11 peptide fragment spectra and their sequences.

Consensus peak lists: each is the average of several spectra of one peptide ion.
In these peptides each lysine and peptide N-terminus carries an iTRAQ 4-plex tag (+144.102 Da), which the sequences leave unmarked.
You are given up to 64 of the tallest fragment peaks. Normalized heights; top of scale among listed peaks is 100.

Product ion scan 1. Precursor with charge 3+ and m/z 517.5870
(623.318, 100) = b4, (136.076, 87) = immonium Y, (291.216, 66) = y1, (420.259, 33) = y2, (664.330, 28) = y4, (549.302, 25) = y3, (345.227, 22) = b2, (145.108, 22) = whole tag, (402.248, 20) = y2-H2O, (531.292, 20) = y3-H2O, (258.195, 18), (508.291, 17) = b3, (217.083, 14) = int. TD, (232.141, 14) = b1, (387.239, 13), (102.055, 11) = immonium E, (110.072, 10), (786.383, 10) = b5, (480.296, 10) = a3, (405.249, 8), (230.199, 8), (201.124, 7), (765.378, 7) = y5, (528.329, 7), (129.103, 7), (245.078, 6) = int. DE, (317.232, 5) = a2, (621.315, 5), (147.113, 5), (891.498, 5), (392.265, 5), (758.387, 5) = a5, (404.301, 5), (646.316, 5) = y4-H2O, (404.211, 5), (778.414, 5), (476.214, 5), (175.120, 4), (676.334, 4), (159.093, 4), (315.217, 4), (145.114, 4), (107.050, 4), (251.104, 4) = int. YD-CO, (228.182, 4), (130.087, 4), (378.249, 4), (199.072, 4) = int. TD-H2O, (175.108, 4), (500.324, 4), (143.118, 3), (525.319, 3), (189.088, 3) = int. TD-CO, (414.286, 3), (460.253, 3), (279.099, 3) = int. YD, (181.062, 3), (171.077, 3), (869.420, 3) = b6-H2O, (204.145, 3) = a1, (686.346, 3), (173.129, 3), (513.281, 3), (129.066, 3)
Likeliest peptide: SIYDYTDEEK - 99%
Modified residues: only the fixed ones | Source protein: Peptidyl-prolyl cis-trans isomerase FKBP35 (FKBP35, Q8I4V8) | Protein positions: 131-140

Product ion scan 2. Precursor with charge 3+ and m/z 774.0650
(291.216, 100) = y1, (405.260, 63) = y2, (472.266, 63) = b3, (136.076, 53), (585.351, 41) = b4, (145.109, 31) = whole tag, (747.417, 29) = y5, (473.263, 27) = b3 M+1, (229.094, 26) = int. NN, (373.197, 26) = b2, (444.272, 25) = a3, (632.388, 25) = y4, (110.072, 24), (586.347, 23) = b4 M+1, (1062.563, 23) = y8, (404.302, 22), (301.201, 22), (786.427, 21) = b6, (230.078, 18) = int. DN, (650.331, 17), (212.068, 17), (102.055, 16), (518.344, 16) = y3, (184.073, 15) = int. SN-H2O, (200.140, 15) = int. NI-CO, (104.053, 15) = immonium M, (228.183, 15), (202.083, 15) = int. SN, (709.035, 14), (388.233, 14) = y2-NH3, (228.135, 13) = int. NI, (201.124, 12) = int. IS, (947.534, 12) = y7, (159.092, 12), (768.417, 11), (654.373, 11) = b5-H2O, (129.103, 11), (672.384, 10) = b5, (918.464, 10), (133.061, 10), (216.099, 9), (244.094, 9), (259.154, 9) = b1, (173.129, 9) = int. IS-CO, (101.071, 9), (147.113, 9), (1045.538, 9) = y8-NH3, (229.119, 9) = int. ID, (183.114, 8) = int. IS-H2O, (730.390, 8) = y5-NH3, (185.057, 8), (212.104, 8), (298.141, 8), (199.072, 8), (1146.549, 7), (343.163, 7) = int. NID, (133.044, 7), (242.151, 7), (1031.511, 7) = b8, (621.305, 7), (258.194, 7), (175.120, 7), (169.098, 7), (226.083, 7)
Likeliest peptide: NNVISNMNNIDSIDNINK - 99%
Modified residues: only the fixed ones

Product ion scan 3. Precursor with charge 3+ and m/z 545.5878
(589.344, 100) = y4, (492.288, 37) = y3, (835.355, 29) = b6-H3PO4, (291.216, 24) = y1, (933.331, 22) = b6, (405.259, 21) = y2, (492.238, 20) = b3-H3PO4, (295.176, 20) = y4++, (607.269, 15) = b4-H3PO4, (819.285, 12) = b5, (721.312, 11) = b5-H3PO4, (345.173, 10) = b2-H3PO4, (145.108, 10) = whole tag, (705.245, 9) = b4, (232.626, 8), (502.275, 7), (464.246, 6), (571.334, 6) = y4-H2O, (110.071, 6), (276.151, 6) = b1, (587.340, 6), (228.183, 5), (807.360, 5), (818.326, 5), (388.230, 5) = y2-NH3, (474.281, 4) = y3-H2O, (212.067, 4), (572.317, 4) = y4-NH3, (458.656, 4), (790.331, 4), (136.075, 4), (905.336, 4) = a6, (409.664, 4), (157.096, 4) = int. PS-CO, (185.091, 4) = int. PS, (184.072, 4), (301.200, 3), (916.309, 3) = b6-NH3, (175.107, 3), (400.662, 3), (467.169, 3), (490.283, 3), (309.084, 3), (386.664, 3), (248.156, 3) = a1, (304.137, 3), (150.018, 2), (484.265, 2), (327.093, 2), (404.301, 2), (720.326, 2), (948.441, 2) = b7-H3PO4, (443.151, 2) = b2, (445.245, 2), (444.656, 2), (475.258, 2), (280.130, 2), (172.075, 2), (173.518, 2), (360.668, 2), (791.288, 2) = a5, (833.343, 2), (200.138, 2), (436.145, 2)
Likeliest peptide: MS[+79.9663]FDNNIPSNK - 99%
Modified residues: phosphorylation on S2

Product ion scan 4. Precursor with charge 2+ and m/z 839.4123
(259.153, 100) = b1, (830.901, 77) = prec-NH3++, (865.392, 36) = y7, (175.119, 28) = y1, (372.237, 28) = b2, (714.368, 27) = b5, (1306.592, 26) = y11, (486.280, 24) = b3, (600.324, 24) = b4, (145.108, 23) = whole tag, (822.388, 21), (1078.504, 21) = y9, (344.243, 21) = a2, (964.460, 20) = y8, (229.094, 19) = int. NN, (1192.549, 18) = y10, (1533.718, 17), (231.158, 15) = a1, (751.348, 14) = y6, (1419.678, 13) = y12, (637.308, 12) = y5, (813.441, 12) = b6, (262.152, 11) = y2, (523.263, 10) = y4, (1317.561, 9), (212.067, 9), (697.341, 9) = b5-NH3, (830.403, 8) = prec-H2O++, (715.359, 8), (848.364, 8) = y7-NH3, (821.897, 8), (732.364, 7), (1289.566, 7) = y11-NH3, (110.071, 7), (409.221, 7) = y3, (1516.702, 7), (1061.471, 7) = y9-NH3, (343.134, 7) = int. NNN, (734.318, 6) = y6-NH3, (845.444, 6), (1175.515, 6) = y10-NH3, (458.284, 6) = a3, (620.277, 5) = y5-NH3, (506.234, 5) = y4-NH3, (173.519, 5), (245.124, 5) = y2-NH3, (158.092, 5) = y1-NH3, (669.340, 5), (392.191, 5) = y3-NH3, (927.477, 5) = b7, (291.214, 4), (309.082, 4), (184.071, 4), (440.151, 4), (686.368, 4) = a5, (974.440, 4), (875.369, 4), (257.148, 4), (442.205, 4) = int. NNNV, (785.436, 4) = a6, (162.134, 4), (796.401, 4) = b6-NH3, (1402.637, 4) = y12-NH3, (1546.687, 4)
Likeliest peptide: NINNNVNNNNFSR - 99%
Modified residues: only the fixed ones | Source protein: NAD-dependent protein deacetylase Sir2B (Sir2B, Q8IKW2) | Protein positions: 870-882

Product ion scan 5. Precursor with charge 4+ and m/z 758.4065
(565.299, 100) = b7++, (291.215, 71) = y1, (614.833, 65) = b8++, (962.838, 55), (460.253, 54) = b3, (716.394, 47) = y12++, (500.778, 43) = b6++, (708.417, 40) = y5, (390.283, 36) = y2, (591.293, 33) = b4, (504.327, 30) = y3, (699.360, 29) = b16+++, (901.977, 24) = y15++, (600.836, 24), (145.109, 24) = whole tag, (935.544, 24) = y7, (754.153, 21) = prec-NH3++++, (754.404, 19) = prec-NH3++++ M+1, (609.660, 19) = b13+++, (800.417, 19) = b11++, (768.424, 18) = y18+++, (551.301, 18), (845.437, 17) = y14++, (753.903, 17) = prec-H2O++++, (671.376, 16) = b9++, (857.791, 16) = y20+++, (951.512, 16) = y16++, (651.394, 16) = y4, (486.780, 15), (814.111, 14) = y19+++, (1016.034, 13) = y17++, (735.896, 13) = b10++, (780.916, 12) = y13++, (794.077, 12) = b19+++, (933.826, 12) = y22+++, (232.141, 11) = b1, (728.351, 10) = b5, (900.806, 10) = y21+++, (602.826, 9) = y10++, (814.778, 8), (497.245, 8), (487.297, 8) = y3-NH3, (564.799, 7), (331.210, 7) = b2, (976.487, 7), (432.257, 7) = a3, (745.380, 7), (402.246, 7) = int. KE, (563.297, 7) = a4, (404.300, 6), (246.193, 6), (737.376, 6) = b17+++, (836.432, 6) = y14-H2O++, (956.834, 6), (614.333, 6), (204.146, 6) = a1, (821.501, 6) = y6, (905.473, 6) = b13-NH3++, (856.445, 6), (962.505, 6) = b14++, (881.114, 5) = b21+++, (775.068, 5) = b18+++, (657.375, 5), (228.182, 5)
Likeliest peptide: SVEMHKEVLEEARPGDNIGFNVK - 99%
Modified residues: only the fixed ones

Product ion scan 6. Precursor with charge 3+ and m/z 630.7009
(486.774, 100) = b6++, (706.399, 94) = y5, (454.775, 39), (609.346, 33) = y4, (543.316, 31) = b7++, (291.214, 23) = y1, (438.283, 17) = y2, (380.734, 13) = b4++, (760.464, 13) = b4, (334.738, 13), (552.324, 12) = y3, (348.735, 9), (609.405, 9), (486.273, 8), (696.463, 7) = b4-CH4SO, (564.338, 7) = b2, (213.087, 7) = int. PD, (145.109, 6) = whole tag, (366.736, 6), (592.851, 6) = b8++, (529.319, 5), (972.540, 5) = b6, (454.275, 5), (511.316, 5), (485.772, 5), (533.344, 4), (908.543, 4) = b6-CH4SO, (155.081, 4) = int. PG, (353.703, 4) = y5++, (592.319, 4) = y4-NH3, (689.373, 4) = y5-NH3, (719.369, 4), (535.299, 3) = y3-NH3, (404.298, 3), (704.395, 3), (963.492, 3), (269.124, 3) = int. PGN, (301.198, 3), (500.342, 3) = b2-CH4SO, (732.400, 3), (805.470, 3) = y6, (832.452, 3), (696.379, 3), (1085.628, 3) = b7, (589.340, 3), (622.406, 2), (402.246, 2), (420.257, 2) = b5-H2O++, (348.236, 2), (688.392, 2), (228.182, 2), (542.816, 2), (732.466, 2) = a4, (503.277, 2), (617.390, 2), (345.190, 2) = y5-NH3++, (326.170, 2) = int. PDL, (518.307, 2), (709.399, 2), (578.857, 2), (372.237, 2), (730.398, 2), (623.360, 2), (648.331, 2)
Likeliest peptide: M[+15.9949]KPVPDLVPGNFK - 99%
Modified residues: oxidation on M1

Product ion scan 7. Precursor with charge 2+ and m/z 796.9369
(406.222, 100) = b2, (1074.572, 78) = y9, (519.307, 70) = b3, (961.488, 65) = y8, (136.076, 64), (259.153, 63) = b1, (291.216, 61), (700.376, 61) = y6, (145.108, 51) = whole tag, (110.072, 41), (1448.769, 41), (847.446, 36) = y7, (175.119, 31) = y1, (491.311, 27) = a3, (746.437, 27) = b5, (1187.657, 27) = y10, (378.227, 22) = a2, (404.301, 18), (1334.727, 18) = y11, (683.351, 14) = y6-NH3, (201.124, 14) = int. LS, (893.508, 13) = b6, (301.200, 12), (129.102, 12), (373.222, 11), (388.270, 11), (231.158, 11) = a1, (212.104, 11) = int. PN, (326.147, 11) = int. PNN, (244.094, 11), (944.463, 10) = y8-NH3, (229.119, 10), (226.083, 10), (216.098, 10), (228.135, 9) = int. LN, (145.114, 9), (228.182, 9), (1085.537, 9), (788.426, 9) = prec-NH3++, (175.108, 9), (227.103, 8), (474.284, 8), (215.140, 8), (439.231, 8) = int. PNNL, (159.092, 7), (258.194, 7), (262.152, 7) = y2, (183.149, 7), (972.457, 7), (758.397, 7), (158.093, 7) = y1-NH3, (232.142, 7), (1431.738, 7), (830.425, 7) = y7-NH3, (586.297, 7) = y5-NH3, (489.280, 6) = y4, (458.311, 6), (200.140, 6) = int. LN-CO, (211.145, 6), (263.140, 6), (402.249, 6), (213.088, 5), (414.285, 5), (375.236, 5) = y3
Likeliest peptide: NFILNFPNNLSR - 99%
Modified residues: only the fixed ones

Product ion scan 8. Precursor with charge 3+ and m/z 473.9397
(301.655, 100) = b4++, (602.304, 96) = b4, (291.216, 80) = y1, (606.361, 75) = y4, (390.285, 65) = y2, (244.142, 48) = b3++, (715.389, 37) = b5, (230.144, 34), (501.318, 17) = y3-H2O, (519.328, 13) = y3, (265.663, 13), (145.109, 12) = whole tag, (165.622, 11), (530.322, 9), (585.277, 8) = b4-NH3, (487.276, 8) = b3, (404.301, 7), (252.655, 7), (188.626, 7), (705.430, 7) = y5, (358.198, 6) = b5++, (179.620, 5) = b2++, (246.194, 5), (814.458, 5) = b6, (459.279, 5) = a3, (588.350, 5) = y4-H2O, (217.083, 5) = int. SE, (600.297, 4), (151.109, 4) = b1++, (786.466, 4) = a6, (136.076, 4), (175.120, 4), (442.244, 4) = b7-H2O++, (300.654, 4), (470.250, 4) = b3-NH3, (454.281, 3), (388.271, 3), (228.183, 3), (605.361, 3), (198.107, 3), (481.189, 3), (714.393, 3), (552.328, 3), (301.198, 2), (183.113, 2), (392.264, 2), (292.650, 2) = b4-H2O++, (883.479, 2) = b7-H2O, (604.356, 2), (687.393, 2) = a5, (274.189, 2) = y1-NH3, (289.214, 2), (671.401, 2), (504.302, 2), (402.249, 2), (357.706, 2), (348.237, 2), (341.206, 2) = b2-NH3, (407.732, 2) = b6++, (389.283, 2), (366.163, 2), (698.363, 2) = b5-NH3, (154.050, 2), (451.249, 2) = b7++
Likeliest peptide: RGEDIVSEVK - 99%
Modified residues: only the fixed ones

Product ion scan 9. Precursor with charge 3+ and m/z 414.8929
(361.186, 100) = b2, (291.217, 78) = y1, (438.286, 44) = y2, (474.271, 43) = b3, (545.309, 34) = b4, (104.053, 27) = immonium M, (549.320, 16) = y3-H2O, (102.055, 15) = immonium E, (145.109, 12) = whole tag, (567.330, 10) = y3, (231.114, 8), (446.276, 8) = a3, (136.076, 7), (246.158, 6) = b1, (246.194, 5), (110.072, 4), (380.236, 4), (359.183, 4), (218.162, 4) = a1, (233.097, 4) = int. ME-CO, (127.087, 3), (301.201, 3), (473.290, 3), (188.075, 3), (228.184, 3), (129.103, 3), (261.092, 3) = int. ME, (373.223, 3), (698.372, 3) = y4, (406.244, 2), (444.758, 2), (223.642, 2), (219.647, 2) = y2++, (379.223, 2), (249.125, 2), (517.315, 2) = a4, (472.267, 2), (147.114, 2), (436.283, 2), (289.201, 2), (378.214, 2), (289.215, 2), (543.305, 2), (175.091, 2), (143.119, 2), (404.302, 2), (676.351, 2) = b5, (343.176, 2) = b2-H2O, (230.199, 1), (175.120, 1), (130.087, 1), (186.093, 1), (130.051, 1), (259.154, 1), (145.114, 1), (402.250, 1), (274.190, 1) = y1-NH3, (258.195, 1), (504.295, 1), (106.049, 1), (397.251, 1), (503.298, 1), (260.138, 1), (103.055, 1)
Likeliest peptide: TDIAMEFK - 99%
Modified residues: only the fixed ones

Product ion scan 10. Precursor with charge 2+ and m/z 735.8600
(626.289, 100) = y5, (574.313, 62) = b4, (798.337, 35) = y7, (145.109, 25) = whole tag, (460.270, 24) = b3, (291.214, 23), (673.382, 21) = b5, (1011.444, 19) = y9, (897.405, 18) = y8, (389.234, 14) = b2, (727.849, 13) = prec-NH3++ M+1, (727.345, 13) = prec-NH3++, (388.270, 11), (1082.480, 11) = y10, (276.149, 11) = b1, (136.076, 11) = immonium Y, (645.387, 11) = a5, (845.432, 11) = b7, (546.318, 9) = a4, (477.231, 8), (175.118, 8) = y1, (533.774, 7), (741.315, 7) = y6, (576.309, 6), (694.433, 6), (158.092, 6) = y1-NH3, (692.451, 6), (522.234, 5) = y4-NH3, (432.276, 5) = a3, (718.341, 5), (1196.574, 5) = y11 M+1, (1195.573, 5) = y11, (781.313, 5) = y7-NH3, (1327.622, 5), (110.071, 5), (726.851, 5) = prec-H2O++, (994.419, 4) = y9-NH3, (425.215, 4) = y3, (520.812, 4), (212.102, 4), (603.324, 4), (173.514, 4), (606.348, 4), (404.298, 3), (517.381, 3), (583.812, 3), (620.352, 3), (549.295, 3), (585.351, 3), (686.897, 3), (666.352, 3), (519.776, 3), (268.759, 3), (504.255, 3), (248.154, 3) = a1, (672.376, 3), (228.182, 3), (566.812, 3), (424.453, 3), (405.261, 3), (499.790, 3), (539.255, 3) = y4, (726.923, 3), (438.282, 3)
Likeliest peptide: MLANVGDSNYSR - 99%
Modified residues: only the fixed ones

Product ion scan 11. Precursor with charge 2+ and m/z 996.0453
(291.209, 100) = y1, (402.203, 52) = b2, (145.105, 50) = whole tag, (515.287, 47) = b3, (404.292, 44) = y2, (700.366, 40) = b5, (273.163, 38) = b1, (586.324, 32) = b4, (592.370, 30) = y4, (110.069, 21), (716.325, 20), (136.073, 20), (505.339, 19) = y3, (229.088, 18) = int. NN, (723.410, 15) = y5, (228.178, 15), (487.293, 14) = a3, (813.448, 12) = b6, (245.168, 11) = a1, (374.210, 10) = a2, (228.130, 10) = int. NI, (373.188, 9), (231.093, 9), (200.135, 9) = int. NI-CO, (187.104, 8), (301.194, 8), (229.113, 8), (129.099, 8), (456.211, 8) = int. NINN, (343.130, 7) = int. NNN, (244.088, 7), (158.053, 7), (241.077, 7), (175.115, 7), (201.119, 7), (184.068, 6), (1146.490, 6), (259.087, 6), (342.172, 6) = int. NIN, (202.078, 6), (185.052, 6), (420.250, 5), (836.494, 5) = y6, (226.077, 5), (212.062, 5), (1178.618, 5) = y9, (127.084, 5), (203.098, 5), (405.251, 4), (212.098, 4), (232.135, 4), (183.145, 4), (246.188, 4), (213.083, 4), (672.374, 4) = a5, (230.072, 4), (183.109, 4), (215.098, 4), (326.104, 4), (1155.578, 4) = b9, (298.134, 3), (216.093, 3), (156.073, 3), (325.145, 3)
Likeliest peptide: QELANINNNLMSTLK - 99%
Modified residues: only the fixed ones

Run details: Taxonomy: Plasmodium falciparum. MS2 fragmentation method: HCD.